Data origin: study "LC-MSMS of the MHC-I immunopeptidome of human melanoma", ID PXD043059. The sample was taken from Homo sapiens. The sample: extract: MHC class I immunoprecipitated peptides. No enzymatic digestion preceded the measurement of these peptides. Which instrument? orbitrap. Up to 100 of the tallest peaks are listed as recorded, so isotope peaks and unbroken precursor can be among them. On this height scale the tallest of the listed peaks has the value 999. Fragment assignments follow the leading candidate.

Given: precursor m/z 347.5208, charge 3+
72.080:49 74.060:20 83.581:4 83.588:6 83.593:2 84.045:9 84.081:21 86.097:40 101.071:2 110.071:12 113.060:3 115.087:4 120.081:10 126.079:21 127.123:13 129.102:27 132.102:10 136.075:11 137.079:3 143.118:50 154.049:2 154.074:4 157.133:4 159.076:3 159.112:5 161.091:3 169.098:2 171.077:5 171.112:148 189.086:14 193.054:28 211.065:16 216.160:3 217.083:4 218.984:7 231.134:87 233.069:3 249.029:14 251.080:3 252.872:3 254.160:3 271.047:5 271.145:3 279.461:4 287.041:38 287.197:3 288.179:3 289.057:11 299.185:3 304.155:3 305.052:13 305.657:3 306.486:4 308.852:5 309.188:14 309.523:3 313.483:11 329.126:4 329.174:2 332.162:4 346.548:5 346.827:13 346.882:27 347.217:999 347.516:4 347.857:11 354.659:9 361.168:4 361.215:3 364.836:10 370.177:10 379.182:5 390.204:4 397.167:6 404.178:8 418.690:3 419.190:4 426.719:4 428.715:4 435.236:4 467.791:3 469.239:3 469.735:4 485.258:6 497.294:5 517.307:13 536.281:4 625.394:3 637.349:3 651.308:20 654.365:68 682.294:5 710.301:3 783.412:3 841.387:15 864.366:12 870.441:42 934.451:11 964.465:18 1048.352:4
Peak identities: 132.102 [y1 +L], 517.307 [y4 +RQT], 654.365 [y5 +H], 783.412 [y6 +E], 870.441 [y7 +S], 485.258 [y8(2+) +V], 171.112 [b2 +AV], 637.349 [y5-NH3], 426.719 [y7-H2O(2+)], 332.162 [b6-NH3(2+)], 143.118 [a2], 189.086 [SE-CO internal], 217.083 [SE internal], 72.080 [Imm-V], 74.060 [Imm-T], 84.045 [Imm-E-H2O], 86.097 [Imm-L/I], 101.071 [Imm-Q], 110.071 [Imm-H]
Proposed peptides:
  AVSEHRQTL (moderate)
  AVDTHRQTL (very weak)
More than one sequence is compatible with the scan.
Measured neutral mass: 1039.541 Da